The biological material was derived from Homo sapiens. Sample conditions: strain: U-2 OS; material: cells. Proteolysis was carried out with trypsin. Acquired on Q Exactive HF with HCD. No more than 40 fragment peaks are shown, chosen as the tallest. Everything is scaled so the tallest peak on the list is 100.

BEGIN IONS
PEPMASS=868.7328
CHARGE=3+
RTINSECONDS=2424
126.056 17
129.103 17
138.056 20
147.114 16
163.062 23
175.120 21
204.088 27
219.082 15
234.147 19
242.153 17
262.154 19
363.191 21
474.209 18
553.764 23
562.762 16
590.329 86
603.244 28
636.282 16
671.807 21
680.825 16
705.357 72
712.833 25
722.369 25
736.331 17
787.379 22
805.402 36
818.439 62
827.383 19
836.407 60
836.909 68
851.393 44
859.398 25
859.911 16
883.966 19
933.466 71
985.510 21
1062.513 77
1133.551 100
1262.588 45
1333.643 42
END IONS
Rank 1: LQQHQSM(ox)PGTM(ox)AEAEDLDGGTLSR
Conf.: 0.99
Modified residues: oxidation on M7 and oxidation on M11
Chemical formula: C104H170N32O42S2
Monoisotopic mass: 2603.1592 Da
Bond coverage: 13 of 23
Source protein: Exocyst complex component 1 (EXOC1, Q9NV70)
Taxon: Homo sapiens
Precursor neutral mass: 2603.177 Da
Explained peaks:
1133.551 y11
590.329 y6
1062.513 y10
705.357 y7
933.466 y9
818.439 y8
1262.588 y12
851.393 b7-H2O
1333.643 y13
805.402 b7-CH4SO
603.244 internal PGTM(ox)AE
859.398 y17-H2O++
722.369 b6
553.764 b10-H2O++
671.807 b12++
175.120 y1
262.154 y2
242.153 b2
736.331 b13++
562.762 b10++
636.282 b11++
219.082 internal M(ox)A